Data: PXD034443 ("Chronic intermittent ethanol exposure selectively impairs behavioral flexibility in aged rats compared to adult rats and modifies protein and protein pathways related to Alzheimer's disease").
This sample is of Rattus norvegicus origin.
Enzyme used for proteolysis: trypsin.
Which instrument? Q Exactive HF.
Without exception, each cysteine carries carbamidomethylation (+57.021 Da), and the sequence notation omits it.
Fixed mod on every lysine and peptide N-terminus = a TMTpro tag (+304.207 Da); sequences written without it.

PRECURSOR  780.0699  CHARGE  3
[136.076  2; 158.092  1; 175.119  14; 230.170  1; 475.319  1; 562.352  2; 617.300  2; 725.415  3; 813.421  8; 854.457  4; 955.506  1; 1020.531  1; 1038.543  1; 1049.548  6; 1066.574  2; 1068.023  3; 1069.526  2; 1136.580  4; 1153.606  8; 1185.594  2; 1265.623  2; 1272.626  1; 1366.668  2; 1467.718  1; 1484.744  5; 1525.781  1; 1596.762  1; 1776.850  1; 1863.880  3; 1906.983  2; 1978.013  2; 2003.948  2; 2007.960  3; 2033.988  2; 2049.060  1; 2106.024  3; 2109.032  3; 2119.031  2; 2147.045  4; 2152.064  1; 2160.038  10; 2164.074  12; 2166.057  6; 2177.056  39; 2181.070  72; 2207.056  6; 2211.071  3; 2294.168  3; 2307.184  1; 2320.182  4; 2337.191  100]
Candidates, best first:
- GLSYETTESPRPVGQAADR (confidence 0.99)
Chemical formula: C93[13C]7H161N27[15N]2O35 | Monoisotopic mass: 2337.1885 Da | Precursor error: -0.3 ppm | Explained intensity: 27% | Cleavages seen: 13 of 18 | Species: Rattus norvegicus | Neutral mass: 2337.188 Da
Peaks accounted for: y1 at 175.119, b18 at 2164.074, y8 at 813.421, y11 at 1153.606, y10-NH3 at 1049.548, y14 at 1484.744, b5 at 854.457, y11-NH3 at 1136.580, b18-NH3 at 2147.045, y17 at 1863.880, b4 at 725.415, b3 at 562.352, y13-NH3 at 1366.668, b8 at 1185.594, b16 at 1978.013, Imm-Y at 136.076, b15 at 1906.983, y10 at 1066.574, y6 at 617.300, y12-NH3 at 1265.623, b2 at 475.319, b11 at 1525.781, y14-NH3 at 1467.718, b7-H2O at 1038.543, y16 at 1776.850, b6 at 955.506, b17 at 2049.060, b9 at 1272.626, y15-NH3 at 1596.762, y1-NH3 at 158.092